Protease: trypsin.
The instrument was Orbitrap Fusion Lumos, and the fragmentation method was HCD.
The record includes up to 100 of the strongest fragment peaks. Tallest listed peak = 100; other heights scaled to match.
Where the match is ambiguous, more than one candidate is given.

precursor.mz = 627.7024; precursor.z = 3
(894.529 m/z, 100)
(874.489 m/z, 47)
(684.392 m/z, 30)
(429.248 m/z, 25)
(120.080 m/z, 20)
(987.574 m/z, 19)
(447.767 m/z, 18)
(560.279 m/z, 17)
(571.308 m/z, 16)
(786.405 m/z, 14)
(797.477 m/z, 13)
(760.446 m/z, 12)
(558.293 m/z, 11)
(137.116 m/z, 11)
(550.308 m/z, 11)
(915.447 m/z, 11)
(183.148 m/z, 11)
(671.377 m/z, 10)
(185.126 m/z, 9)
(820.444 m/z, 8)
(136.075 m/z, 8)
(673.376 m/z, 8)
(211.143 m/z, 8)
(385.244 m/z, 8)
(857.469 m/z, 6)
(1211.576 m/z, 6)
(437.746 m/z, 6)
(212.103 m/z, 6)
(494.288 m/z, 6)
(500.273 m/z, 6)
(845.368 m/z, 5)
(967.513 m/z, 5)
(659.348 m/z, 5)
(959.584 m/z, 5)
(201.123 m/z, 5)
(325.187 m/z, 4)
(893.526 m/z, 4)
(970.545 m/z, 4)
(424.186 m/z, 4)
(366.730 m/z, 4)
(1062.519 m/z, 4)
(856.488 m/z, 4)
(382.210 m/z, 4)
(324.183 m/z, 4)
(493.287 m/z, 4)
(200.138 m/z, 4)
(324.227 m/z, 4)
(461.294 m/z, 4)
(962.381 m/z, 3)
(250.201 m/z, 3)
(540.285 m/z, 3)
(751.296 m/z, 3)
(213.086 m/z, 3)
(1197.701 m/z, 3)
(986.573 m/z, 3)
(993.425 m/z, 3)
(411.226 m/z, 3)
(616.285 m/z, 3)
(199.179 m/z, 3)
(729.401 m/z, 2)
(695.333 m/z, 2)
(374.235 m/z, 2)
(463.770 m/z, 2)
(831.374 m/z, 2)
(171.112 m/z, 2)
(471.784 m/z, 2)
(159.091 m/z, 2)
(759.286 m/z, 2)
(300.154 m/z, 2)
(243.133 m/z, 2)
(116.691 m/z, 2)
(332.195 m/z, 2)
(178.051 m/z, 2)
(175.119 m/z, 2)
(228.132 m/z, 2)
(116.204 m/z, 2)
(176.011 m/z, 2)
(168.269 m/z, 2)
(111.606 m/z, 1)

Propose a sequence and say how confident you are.
K(+8)EGGLGPLNIPLLADVTR(+10) (confidence 0.99)

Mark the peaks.
894.529 = y_8; 874.489 = b_9; 684.392 = y_6; 987.574 = b_10; 447.767 = y_8^2; 571.308 = y_5; 797.477 = y_7; 760.446 = b_8; 550.308 = b_6; 183.148 = internal PL-CO; 185.126 = y_1; 211.143 = internal PL; 385.244 = y_3; 857.469 = b_9-NH3; 437.746 = b_9^2; 494.288 = b_10^2; 500.273 = y_4; 201.123 = internal VT; 325.187 = internal PLN; 970.545 = b_10-NH3; 382.210 = internal GPLN; 324.183 = b_7^2; 493.287 = b_5; 200.138 = internal LN-CO; 324.227 = internal IPL; 1197.701 = b_12; 171.112 = internal GL; 300.154 = internal LAD; 228.132 = internal LN